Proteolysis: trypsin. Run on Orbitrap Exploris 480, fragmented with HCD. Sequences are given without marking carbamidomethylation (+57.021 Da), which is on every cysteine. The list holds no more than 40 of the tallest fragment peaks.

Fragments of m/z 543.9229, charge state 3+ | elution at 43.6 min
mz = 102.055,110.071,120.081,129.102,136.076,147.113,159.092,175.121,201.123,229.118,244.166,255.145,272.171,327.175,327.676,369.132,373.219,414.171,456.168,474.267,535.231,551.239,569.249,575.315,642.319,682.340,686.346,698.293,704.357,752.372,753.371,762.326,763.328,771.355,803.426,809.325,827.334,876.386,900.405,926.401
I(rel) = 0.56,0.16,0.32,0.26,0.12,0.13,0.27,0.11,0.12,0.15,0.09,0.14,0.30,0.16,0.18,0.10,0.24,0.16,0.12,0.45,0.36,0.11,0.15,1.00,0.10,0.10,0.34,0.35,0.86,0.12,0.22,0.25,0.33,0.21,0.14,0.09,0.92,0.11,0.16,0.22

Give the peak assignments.
102.055 (Imm-E) | 110.071 (Imm-H) | 175.121 (y1) | 201.123 (int(SL)) | 229.118 (int(EV)) | 255.145 (y2-NH3) | 272.171 (y2) | 369.132 (b3) | 373.219 (y3) | 414.171 (b7 2+) | 456.168 (b4) | 474.267 (y4) | 551.239 (b5-H2O) | 569.249 (b5) | 575.315 (y5) | 686.346 (y6-H2O) | 698.293 (b6) | 704.357 (y6) | 771.355 (y13-NH3 2+) | 803.426 (y7) | 809.325 (b7-H2O) | 827.334 (b7) | 926.401 (b8)

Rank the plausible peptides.
ACHSLEEVETTTPR (0.99)

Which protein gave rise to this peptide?
Thiamine phosphate synthase (DWW10_18370, A0A412XZQ4, Bacteroides intestinalis), residues 94 to 107 (other genes whose proteins hold it: 3).